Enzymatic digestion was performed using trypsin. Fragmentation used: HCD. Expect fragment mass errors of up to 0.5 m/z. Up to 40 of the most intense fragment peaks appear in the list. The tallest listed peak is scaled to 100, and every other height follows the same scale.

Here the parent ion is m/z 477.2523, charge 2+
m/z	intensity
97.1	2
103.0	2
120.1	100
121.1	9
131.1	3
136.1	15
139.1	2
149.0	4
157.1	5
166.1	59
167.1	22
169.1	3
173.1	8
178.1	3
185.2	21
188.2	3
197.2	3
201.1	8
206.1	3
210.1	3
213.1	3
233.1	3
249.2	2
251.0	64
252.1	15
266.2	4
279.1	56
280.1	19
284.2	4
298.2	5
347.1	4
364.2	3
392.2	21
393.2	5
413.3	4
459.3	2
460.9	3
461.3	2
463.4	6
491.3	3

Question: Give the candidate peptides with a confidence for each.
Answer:
1. DYIVPSLF | 95%

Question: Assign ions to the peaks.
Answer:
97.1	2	none
103.0	2	none
120.1	100	imm. F
121.1	9	none
131.1	3	none
136.1	15	imm. Y
139.1	2	none
149.0	4	none
157.1	5	none
166.1	59	y1
167.1	22	none
169.1	3	none
173.1	8	none
178.1	3	none
185.2	21	none
188.2	3	none
197.2	3	none
201.1	8	none
206.1	3	none
210.1	3	none
213.1	3	none
233.1	3	none
249.2	2	none
251.0	64	a2
252.1	15	none
266.2	4	none
279.1	56	b2 or y2
280.1	19	none
284.2	4	none
298.2	5	none
347.1	4	none
364.2	3	a3
392.2	21	b3
393.2	5	b3 isotope
413.3	4	none
459.3	2	none
460.9	3	none
461.3	2	none
463.4	6	none
491.3	3	b4

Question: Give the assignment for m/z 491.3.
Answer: mz=491.3; ion=b4; description=the first 4 residues (DYIV), charge 1+

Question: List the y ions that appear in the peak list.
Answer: y1.